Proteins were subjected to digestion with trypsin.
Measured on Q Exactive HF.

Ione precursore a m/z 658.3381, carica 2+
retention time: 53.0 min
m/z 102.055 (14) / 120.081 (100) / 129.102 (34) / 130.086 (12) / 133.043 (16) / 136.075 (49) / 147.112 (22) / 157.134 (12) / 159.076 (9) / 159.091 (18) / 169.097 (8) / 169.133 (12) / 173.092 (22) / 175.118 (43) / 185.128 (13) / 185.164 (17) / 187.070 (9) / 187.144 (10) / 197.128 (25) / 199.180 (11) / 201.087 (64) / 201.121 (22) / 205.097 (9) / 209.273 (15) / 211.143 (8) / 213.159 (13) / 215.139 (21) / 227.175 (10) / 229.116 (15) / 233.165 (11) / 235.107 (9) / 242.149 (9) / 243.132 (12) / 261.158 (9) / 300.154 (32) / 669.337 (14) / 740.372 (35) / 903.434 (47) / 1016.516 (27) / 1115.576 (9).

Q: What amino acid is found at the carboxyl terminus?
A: R, that is, arginine.

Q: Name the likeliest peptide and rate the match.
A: AEVLYAAEFFR 99%

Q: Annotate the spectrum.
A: imm F (120.081), b2 (201.087), imm Y (136.075), y7 (903.434), y1 (175.118), y6 (740.372), b3 (300.154), y8 (1016.516), a2 (173.092), internal EV-CO (201.121), internal VL-CO (185.164), internal EV (229.116), imm E (102.055), y5 (669.337), internal VL (213.159), y9 (1115.576), internal YA (235.107)

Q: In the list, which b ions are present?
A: b2 and b3.

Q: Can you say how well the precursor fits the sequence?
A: Computed m/z 658.3377, giving +0.6 ppm error.

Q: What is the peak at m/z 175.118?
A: Ion: y1. m/z: 175.118. Corresponds to the last residue (R), charge 1+.

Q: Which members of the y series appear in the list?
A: y1, y5, y6, y7, y8 and y9.